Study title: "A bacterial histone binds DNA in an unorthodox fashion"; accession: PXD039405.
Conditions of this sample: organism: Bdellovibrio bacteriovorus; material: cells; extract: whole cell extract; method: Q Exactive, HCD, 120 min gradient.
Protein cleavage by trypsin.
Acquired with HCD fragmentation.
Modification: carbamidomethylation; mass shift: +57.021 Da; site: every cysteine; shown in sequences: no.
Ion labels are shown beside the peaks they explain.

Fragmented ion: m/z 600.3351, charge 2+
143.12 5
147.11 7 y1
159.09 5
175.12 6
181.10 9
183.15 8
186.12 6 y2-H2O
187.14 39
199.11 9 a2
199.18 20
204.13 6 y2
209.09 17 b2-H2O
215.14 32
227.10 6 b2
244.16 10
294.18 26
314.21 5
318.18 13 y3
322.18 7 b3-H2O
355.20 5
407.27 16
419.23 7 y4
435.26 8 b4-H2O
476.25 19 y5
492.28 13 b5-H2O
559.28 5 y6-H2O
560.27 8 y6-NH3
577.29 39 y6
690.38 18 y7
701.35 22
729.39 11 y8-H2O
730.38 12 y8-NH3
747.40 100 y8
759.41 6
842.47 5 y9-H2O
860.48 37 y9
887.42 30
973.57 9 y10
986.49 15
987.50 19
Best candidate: EPIIGLTGTNGK
Certainty: confident, 99%
Modified residues: none
Monoisotopic mass: 1198.6558 Da
Protein: UDP-N-acetylmuramoylalanine--D-glutamate ligase (murD, Q6MIF8)
Taxon: Bdellovibrio bacteriovorus
Probable co-eluting peptide: TLVWAQEEPK/2 at m/z 600.82, with b2 215.14, y2 244.16, b3 314.21, y6 701.35, y7 887.42, y8 986.49